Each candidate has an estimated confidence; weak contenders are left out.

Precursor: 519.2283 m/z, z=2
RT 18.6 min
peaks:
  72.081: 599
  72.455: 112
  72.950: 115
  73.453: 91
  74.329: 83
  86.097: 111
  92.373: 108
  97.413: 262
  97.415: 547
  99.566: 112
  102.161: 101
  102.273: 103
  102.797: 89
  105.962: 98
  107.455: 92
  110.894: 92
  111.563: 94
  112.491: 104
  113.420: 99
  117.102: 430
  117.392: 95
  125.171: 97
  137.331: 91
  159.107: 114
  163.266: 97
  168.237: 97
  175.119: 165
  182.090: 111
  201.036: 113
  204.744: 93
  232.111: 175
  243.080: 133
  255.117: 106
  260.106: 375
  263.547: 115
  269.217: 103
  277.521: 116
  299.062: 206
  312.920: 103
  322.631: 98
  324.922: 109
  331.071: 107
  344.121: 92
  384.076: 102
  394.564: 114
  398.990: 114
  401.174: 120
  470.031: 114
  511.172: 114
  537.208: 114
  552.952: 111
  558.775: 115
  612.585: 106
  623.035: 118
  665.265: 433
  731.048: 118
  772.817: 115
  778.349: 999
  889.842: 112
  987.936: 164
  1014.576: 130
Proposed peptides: {"VC[Carbamidomethyl]LQSC[Carbamidomethyl]DR": 0.98}
Modifications: carbamidomethylation on C2 and carbamidomethylation on C6
Chemical formula: C39H68N14O15S2
Monoisotopic mass: 1036.4430 Da
Precursor mass error: -0.9 ppm
Explained intensity: 31%
Bonds covered: 4 of 7
Fragment ions:
72.08 → V immonium
86.10 → L/I immonium
175.12 → y1
232.11 → a2
260.11 → b2
537.21 → y4
665.27 → y5
778.35 → y6

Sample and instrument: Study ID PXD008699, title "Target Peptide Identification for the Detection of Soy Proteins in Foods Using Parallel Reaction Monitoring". Biological source: Glycine max. Experimental condition: material: seed (soy ingredient); extract: Tris-HCl urea DTT PVPP buffer, tryptic digest. Enzyme used for proteolysis: trypsin. These are HCD spectra acquired on Q Exactive.